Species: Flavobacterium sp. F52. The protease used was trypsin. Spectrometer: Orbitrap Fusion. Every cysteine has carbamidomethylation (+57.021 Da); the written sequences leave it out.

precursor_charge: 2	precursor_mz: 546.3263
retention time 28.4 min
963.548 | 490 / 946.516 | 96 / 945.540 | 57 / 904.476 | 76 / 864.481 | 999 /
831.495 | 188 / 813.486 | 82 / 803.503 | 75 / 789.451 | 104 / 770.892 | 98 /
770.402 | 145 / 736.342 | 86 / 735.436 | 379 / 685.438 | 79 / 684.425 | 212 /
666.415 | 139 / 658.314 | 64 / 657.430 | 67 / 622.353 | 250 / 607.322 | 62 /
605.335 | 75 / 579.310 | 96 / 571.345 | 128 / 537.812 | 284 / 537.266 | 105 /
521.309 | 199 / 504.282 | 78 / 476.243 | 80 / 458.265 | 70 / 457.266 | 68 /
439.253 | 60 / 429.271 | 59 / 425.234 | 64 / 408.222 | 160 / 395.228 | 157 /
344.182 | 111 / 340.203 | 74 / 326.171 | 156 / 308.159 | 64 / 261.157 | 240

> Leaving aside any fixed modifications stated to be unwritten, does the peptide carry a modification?
None.

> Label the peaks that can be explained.
y2 at 261.157 | y3 at 408.222 | y4 at 521.309 | y5 at 622.353 | y6 at 735.436 | y7 at 864.481 | y8 at 963.548 | b5 at 571.345 | b6 at 684.425 | b7 at 831.495 | b8 at 945.540 | y4-NH3 at 504.282 | y5-NH3 at 605.335 | y8-NH3 at 946.516 | b6-H2O at 666.415 | b7-H2O at 813.486 | a7 at 803.503 | precursor-NH3^2 at 537.812 | internal ELT-H2O at 326.171 | internal ELT at 344.182 | internal ELTL at 457.266

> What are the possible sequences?
KVELTLFNK
Probability: 0.99

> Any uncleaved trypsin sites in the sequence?
1: after K1.

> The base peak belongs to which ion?
Identity of m/z 864.481: y7 - the last 7 residues (ELTLFNK), charge 1+.